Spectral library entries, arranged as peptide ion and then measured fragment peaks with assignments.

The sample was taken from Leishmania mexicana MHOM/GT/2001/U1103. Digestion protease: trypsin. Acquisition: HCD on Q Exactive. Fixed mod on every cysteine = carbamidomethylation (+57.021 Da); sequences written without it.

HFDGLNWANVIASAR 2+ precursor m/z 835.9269
186.124 = 5
197.129 = 5
199.180 = 6
201.087 = 6
212.103 = 3
212.119 = 21
214.155 = 6
217.098 = 3
226.119 = 6
240.113 = 7
246.156 = 5 (y2)
251.150 = 6
257.139 = 100 (a2)
263.102 = 7 (internal FD)
273.134 = 3
278.113 = 5
284.152 = 6
285.133 = 79 (b2)
320.124 = 14 (internal FDG)
333.188 = 11 (y3)
338.161 = 8
355.160 = 6
372.167 = 7 (a3)
382.150 = 42 (b3-H2O)
387.201 = 7 (y4-NH3)
400.160 = 18 (b3)
404.225 = 22 (y4)
405.218 = 3
425.261 = 16
457.183 = 13 (b4)
517.307 = 15 (y5)
542.271 = 22 (a5)
570.265 = 12 (b5)
616.380 = 10 (y6)
637.344 = 21
639.291 = 6
667.282 = 5 (b6-NH3)
684.312 = 13 (b6)
713.397 = 6 (y7-NH3)
720.380 = 6
730.420 = 23 (y7)
801.456 = 49 (y8)
819.452 = 12
842.398 = 6 (a7)
870.401 = 8 (b7)
941.423 = 5 (b8)
987.536 = 43 (y9)
989.558 = 9
1003.605 = 6
1055.465 = 5 (b9)
1084.567 = 9 (y10-NH3)
1101.580 = 56 (y10)
1154.541 = 6 (b10)
1201.633 = 9
1214.667 = 10 (y11)
1254.638 = 5
1271.687 = 67 (y12)
1368.687 = 5 (y13-H2O)
1369.673 = 11 (y13-NH3)
1386.715 = 89 (y13)
1437.644 = 6
1516.764 = 6 (y14-NH3)
1533.779 = 46 (y14)
1543.763 = 3
P(correct): 99%